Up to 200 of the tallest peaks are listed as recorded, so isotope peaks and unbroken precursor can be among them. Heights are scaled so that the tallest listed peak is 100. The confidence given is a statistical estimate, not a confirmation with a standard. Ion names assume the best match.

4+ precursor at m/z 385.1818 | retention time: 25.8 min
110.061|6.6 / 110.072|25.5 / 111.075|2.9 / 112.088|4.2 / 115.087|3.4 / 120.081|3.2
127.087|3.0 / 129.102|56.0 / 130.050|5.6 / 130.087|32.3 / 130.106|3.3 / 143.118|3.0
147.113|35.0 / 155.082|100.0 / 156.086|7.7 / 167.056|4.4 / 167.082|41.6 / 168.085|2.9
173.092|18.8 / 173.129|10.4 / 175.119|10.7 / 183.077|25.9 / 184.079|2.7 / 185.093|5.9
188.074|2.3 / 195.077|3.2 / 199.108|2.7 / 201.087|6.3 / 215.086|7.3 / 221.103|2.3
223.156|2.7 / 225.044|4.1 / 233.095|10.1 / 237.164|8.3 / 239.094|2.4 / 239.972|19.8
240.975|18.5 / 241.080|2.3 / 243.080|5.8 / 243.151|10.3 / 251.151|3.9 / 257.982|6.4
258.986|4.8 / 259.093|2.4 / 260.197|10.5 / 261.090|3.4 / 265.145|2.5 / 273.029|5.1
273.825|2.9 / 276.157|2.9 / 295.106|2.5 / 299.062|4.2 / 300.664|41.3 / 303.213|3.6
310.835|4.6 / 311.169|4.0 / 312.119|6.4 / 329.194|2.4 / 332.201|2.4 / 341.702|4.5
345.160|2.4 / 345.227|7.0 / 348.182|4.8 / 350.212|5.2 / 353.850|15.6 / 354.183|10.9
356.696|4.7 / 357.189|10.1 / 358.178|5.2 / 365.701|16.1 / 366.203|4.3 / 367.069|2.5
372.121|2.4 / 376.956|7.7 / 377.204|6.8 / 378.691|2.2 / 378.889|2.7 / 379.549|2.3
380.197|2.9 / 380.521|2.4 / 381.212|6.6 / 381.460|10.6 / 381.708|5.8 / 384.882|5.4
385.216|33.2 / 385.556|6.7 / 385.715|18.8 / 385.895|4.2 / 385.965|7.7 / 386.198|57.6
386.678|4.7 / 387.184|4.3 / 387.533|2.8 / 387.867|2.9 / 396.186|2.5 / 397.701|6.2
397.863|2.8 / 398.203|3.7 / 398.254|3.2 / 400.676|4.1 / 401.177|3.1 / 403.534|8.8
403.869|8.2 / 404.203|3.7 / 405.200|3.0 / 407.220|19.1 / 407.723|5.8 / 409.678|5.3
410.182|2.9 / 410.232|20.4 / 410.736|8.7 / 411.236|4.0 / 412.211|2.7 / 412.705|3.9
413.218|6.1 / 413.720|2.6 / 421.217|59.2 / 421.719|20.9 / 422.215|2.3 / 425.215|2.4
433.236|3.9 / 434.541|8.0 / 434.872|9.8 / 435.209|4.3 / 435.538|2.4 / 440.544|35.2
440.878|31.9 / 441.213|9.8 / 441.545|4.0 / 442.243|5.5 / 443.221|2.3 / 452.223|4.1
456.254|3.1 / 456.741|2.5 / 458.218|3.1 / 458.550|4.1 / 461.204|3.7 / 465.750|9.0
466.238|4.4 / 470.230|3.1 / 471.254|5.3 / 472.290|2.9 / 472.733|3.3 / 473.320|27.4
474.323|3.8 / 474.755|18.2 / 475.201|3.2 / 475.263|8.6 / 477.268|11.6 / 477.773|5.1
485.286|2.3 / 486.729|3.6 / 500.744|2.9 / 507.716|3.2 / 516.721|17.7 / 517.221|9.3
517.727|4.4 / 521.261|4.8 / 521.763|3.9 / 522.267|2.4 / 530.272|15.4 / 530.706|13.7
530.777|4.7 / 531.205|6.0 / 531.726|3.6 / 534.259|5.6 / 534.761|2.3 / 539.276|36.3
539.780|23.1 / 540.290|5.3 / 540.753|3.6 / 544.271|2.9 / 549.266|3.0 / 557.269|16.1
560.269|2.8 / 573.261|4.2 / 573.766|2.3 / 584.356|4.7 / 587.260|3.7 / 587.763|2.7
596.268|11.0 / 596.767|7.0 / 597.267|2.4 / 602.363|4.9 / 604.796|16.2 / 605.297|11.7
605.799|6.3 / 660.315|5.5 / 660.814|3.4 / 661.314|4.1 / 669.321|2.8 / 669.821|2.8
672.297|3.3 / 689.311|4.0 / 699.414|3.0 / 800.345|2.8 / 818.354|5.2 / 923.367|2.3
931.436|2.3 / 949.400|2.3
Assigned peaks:
- 147.113: y1 +K
- 260.197: y2 +I
- 341.702: y5 2+ +REH
- 410.232: y6 2+ +H
- 273.825: y6 3+
- 474.755: y7 2+ +E
- 539.276: y8 2+ +E
- 604.796: y9 2+ +M
- 403.534: y9 3+
- 669.321: y10 2+ +E
- 470.230: y11 3+ +A
- 201.087: b2 +EA
- 129.102: y1-H2O
- 130.087: y1-NH3
- 465.750: y7-H2O 2+
- 466.238: y7-NH3 2+
- 530.272: y8-H2O 2+
- 660.315: y10-H2O 2+
- 183.077: b2-H2O
- 312.119: b3-H2O
- 173.092: a2
- 560.269: internal HREH
- 110.072: immonium H
- 112.088: immonium R-NH3
- 111.075: immonium H 13C
- 130.106: y1-H2O 13C
- 184.079: b2-H2O 13C
- 403.869: y9 3+ 13C
- 404.203: y9 3+ 13C2
- 410.736: y6 2+ 13C
- 411.236: y6 2+ 13C2
- 530.777: y8-H2O 2+ 13C
- 539.780: y8 2+ 13C
- 605.297: y9 2+ 13C
- 605.799: y9 2+ 13C2
- 660.814: y10-H2O 2+ 13C
- 661.314: y10-H2O 2+ 13C2
- 669.821: y10 2+ 13C
Candidates:
#1 EAEMEEHREHIK | 99%
Modifications: none
Intensity explained: 27%
Bonds covered: 9 of 11
Precursor neutral mass: 1536.698 Da

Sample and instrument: Species listed for the study: Homo sapiens and Mus musculus. Cleavage enzyme: trypsin. Instrument: Q Exactive.